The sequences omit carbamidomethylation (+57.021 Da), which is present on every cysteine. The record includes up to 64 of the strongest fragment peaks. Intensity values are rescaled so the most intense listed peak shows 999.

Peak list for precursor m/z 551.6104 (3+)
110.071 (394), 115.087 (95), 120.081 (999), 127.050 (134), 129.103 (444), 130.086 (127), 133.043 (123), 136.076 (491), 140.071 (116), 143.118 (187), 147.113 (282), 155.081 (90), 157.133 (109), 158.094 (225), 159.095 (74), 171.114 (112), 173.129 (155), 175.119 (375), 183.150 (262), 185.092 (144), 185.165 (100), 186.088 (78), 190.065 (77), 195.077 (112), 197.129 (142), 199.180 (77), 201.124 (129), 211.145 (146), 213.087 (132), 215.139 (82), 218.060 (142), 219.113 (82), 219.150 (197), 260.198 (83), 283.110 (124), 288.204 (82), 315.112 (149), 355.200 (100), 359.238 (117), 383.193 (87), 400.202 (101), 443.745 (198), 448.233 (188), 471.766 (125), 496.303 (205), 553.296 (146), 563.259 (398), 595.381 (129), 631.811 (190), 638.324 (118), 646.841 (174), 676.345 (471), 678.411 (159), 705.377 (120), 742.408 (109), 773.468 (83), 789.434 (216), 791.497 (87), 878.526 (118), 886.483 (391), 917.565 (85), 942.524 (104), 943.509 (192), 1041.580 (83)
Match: ETGLM(+15.99)YSIM(+15.99)VHALR
P(correct): 0.99
Modifications: oxidation on M5 and oxidation on M9
Chemical formula: C71H117N19O22S2
Monoisotopic mass: 1651.8062 Da
Matched intensity: 26%
Bonds covered: 7 of 13
Source protein: DNA-dependent protein kinase catalytic subunit (PRKDC, P78527)
Protein positions: 3976-3989
Species: Homo sapiens
Measured neutral mass: 1651.809 Da
Explained peaks:
- imm. Y, 136.076
- imm. H, 110.071
- y1, 175.119
- y1-NH3, 158.094
- y4, 496.303
- y6-CH4SO, 678.411
- y9++, 553.296
- b2-H2O, 213.087
- y8++, 471.766
- y8-CH4SO, 878.526
- y3, 359.238
- y6, 742.408
- y8, 942.524
- b4-H2O, 383.193
- y7-CH4SO, 791.497
- y2, 288.204

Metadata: The sample was sourced from Homo sapiens. Experimental condition: material: integrin adhesion complexes from keratinocytes; time: 72 h culture; extract: DTBP-crosslinked integrin adhesion complex isolation, in-gel trypsin digestion. The peptides result from digestion with trypsin. Spectra were acquired on Q Exactive HF.